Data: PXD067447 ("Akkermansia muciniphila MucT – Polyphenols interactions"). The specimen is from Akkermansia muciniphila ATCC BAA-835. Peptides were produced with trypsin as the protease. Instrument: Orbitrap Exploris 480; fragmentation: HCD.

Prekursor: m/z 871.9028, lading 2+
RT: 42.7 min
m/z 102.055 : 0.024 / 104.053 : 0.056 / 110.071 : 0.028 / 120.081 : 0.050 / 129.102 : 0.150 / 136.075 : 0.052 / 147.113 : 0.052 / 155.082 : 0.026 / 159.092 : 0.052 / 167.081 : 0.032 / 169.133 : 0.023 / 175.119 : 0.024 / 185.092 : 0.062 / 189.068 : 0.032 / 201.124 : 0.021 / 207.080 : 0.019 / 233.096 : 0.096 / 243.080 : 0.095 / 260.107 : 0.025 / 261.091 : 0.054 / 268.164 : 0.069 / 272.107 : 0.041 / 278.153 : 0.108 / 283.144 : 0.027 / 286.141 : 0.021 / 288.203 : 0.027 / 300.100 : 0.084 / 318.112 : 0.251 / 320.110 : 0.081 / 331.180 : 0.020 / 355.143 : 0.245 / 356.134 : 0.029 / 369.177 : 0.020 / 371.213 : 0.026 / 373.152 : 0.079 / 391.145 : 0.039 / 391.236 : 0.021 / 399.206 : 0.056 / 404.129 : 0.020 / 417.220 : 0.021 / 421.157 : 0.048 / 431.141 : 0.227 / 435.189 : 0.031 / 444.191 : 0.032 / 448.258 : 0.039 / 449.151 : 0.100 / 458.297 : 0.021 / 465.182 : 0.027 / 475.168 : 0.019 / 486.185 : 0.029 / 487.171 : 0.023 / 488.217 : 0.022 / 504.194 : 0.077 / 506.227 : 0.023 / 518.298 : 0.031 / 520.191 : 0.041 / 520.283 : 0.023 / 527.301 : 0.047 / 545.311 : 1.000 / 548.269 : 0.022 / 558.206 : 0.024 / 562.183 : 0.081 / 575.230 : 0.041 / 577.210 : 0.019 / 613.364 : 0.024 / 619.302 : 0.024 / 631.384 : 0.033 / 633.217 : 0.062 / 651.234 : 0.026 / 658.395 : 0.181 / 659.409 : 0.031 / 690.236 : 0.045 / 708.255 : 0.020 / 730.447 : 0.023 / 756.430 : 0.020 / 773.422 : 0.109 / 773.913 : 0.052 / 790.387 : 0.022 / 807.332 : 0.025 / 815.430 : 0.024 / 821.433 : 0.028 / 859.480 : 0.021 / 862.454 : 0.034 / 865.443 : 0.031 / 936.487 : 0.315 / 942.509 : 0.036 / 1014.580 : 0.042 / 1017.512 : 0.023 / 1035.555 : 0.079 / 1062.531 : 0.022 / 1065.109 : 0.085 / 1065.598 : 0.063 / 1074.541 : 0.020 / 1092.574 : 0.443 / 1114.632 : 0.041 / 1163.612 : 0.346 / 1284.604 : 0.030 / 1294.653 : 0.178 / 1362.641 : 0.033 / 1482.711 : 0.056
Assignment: EMGMMAGVYDIPGIMK, 0.99
Mods: none; Precursor mass error: -0.1 ppm; Bonds covered: 14 of 15; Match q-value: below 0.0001; Protein: Uncharacterized protein (Amuc_0513, B2UNY1); Protein positions: 72-87; Order not shown by the fragments: E1-M2
Peak identities: 102.055 = a1, 104.053 = imm. M, 129.102 = y1-H2O, 136.075 = imm. Y, 147.113 = y1, 155.082 = internal-PG, 189.068 = internal-MG, 233.096 = a2, 243.080 = b2-H2O, 260.107 = internal-MAG, 261.091 = b2, 268.164 = internal-IPG, 278.153 = y2, 300.100 = b3-H2O, 318.112 = b3, 320.110 = internal-MGM, 391.145 = internal-GMMA, 391.236 = y3, 399.206 = internal-PGIM, 421.157 = a4, 431.141 = b4-H2O, 435.189 = internal-GVYD, 448.258 = y4, 449.151 = b4, 545.311 = y5, 562.183 = b5-H2O, 633.217 = b6-H2O, 651.234 = b6, 658.395 = y6, 690.236 = b7-H2O, 708.255 = b7, 773.422 = y7, 936.487 = y8, 1035.555 = y9, 1092.574 = y10, 1163.612 = y11, 1294.653 = y12, 1482.711 = y14